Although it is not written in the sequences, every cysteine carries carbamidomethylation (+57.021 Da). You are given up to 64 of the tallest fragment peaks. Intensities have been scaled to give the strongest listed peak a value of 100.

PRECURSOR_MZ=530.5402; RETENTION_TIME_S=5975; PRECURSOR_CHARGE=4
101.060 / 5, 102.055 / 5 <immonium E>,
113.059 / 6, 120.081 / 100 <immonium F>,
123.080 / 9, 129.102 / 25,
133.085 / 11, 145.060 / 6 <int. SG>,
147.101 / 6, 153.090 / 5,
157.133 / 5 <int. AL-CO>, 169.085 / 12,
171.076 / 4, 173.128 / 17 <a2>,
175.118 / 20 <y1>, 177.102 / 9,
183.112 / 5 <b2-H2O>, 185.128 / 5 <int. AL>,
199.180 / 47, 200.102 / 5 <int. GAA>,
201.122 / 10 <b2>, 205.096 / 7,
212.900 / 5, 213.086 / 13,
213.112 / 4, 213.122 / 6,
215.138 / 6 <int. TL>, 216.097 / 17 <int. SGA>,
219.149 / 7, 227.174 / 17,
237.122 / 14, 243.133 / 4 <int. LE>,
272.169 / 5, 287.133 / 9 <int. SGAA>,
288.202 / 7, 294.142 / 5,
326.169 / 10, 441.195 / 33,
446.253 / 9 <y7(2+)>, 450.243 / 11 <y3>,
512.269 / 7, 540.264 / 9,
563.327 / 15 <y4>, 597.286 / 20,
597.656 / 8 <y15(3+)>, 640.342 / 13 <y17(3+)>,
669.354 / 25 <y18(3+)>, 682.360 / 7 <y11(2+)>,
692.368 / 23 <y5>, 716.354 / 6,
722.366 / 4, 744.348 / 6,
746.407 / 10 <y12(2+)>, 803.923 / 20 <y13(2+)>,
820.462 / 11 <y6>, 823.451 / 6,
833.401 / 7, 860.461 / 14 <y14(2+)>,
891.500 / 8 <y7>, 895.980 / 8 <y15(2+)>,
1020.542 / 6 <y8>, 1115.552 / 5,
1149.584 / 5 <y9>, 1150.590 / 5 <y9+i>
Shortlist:
#1 ISGAALDKTLEEAKEIFQR (confidence 0.99)
Mods: none | Theoretical neutral mass: 2118.1321 Da | Precursor mass error: -0.2 ppm | Intensity explained: 55% | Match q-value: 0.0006 | Protein match: Collagen alpha-4(VI) chain (Col6a4, A0A2B4S7W0) | Position in protein: 6742-6760 | Neutral mass: 2118.132 Da | Residues whose order the peaks leave open: G3-A4, T9-L10, F17-Q18

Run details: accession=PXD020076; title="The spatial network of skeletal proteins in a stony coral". The sample is from Stylophora pistillata. Proteolytic enzyme: trypsin. The mass spectrometer was Q Exactive HF.